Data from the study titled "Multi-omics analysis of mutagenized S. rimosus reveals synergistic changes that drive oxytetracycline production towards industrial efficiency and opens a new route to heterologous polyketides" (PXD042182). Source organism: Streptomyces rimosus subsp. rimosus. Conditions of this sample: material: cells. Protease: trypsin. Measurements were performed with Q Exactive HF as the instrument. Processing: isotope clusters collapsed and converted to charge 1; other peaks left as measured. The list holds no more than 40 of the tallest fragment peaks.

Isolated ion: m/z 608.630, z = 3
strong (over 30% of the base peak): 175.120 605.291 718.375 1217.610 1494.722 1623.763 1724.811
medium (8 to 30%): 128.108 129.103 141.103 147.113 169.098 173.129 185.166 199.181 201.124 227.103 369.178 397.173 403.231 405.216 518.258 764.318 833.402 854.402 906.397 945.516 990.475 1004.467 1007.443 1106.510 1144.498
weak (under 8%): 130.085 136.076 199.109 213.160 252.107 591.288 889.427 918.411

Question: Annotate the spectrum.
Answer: 175.12 -> y1 +R, 403.23 -> y3 +ID, 518.26 -> y4 +D, 605.29 -> y5 +S, 718.38 -> y6 +L, 833.40 -> y7 +D, 1494.72 -> y12, 1623.76 -> y13 +E, 1724.81 -> y14 +T, 201.12 -> b2 +VT, 1106.51 -> b9, 854.40 -> y14-17^2, 173.13 -> a2

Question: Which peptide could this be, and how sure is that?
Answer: VTEFRDDKDLSDIDR
Reliability: 99%

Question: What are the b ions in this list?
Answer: b2 and b9.